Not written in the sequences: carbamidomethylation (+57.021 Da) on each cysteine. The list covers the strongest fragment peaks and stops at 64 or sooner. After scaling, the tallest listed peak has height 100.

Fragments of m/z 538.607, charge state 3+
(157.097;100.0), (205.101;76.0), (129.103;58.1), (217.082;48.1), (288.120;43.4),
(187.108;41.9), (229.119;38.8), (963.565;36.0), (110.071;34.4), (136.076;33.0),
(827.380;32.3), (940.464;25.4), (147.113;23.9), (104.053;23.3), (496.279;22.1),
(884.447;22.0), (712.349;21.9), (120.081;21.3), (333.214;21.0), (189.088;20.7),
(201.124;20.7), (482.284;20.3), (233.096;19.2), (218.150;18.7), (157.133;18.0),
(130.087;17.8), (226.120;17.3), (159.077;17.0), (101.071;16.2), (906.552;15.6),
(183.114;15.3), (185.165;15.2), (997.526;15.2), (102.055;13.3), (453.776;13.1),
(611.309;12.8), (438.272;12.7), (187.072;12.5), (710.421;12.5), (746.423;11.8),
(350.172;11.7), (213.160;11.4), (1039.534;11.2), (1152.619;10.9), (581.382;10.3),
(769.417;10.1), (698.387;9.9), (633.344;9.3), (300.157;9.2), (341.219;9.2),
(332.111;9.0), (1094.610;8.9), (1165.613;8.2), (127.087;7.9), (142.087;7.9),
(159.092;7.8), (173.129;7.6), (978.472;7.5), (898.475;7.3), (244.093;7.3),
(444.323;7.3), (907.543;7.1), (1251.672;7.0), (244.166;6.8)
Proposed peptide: TMSEAMGPVEHLIAK
Reliability: 0.99
Modified residues: none
Formula: C69H116N18O22S2
Theoretical neutral mass: 1612.7953 Da
Backbone bonds with an ion: 9 of 14
Neutral mass: 1612.799 Da
Interpreted peaks: y1 147.113; y2 218.150; y4 444.323; y5 581.382; y6 710.421; y8 906.552; y8^2 453.776; y9 963.565; y9^2 482.284; y10 1094.610; b2 233.096; y1-H2O 129.103; y1-NH3 130.087; y2-NH3 201.124; a2 205.101; int SEA 288.120; imm(E) 102.055; imm(M) 104.053; imm(H) 110.071

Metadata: Peptides were produced with trypsin as the protease. The data come from Orbitrap Exploris 480.